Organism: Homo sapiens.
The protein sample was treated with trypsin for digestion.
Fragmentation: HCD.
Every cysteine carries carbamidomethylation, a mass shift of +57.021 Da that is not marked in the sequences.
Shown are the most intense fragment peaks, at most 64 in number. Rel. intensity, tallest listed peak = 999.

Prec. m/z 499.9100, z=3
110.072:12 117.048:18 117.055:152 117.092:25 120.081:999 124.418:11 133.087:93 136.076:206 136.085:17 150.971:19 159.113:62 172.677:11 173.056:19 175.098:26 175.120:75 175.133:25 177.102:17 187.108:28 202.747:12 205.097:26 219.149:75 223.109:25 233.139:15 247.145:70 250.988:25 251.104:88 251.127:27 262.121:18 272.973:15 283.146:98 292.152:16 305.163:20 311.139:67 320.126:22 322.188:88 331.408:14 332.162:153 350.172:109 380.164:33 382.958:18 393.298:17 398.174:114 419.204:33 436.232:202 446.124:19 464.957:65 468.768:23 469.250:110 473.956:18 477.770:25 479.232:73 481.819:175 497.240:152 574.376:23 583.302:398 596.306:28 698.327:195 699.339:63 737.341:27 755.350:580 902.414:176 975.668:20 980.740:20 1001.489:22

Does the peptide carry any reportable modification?
None.

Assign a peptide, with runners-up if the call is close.
VSYFVFGDFNFR
Assignment confidence: 99%

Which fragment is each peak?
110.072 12 ?
117.048 18 ?
117.055 152 ?
117.092 25 ?
120.081 999 immonium F
124.418 11 ?
133.087 93 ?
136.076 206 immonium Y
136.085 17 ?
150.971 19 ?
159.113 62 a2+
172.677 11 ?
173.056 19 int GD
175.098 26 ?
175.120 75 y1+
175.133 25 ?
177.102 17 int FG-CO
187.108 28 b2+
202.747 12 ?
205.097 26 int FG
219.149 75 int FV-CO
223.109 25 int SY-CO
233.139 15 ?
247.145 70 int FV
250.988 25 ?
251.104 88 int SY
251.127 27 ?
262.121 18 int FN
272.973 15 ?
283.146 98 int YF-CO
292.152 16 y4++
305.163 20 y2-NH3+
311.139 67 int YF
320.126 22 int FGD
322.188 88 y2+
331.408 14 ?
332.162 153 b3-H2O+
350.172 109 b3+
380.164 33 int SYF-H2O
382.958 18 ?
393.298 17 ?
398.174 114 int SYF
419.204 33 y3-NH3+
436.232 202 y3+
446.124 19 ?
464.957 65 ?
468.768 23 ?
469.250 110 ?
473.956 18 ?
477.770 25 ?
479.232 73 b4-H2O+
481.819 175 ?
497.240 152 b4+
574.376 23 ?
583.302 398 y4+
596.306 28 b5+
698.327 195 y5+
699.339 63 ?
737.341 27 y6-H2O+
755.350 580 y6+
902.414 176 y7+
975.668 20 ?
980.740 20 ?
1001.489 22 y8+

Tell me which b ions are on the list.
b2, b3, b4 and b5.

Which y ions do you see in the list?
y1, y2, y3, y4, y5, y6, y7 and y8.

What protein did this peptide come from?
Inositol polyphosphate-5-phosphatase A (INPP5A, Q14642), residues 225 to 236.

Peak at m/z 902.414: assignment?
The signal at m/z 902.414 corresponds to y7+, namely the last 7 residues (FGDFNFR), charge 1+.